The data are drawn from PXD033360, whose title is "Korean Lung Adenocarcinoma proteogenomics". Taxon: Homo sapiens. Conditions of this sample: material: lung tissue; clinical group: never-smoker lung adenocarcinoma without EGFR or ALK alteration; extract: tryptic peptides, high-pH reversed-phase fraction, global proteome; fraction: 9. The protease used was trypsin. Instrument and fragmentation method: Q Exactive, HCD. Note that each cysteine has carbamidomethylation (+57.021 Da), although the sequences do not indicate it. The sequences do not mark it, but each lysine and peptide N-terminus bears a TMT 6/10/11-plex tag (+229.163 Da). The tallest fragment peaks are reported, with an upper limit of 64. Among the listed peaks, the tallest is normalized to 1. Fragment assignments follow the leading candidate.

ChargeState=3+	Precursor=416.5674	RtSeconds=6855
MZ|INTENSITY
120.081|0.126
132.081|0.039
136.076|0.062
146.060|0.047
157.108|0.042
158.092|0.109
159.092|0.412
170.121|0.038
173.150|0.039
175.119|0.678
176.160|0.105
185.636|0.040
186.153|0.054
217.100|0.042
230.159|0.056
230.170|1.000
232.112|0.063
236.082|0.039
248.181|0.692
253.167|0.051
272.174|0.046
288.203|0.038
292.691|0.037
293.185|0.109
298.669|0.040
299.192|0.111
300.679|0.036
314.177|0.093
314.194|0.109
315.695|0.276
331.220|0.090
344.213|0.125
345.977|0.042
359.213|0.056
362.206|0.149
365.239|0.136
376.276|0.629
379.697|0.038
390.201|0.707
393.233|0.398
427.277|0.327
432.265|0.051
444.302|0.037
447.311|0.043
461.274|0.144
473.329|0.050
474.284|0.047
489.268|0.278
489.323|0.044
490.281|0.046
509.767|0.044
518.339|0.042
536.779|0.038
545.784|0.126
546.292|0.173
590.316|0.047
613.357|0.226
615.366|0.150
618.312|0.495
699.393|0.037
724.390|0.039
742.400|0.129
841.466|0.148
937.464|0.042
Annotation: 175.119 -> y1; 331.220 -> y2; 444.302 -> y3; 315.695 -> y4^2+; 390.201 -> b1; 489.268 -> b2; 618.312 -> b3; 157.108 -> y1-18; 158.092 -> y1-17; 314.194 -> y2-17; 427.277 -> y3-17; 613.357 -> y4-17; 742.400 -> y5-17; 841.466 -> y6-17; 362.206 -> a1; 461.274 -> a2; 590.316 -> a3; 159.092 -> Imm-W; 230.170 -> intact tag
Call: CVEWLRR - 99%
Calculated mass: 1246.6808 Da
Precursor error: -0.3 ppm
Share of listed intensity explained: 55%
Cleavages seen: 6 of 6
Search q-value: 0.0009
Measured neutral mass: 1246.680 Da